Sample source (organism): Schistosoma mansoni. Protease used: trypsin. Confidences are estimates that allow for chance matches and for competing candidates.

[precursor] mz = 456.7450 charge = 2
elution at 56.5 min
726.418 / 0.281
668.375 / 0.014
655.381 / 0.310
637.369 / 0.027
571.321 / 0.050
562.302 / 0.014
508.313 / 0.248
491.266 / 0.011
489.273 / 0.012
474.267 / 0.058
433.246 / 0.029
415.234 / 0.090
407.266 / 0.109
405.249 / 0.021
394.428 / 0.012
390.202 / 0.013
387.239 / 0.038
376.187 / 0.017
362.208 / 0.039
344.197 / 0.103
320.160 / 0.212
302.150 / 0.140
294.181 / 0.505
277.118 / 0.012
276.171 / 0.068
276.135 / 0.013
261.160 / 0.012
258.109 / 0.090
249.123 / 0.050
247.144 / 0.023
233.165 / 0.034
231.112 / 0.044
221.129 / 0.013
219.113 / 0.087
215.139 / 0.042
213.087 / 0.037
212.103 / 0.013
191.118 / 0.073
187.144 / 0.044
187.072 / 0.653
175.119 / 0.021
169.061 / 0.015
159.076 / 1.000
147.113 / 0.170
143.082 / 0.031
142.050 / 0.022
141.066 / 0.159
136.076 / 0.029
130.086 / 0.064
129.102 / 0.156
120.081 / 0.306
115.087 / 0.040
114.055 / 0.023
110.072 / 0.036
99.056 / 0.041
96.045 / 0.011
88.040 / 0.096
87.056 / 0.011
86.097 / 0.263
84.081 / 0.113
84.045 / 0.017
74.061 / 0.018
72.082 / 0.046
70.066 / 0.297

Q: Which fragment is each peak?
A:
147.113,y1 +K
294.181,y2 +F
407.266,y3 +I
508.313,y4 +T
655.381,y5 +F
726.418,y6 +A
187.072,b2 +DA
258.109,b3 +A
129.102,y1-H2O
130.086,y1-NH3
276.171,y2-H2O
637.369,y5-H2O
169.061,b2-H2O
88.040,a1
159.076,a2
115.087,int(AA-CO)
143.082,int(AA)
187.144,int(TI-CO)
191.118,int(AF-CO)
215.139,int(TI)
219.113,int(AF)
221.129,int(FT-CO)
231.112,int(FT-H2O)
233.165,int(IF-CO)
249.123,int(FT)
261.160,int(IF)
302.150,int(AFT-H2O)
320.160,int(AFT)
344.197,int(FTI-H2O)
362.208,int(FTI)
433.246,int(AFTI)
74.061,Imm-T
84.081,Imm-K-NH3
86.097,Imm-L/I
120.081,Imm-F

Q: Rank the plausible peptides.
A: DAAFTIFK (99%)

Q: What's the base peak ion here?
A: You are looking at a2 at m/z 159.076, which corresponds to the first 2 residues (DA), charge 1+, minus CO.

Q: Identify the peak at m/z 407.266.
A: At m/z 407.266 the ion is y3, which denotes the last 3 residues (IFK), charge 1+.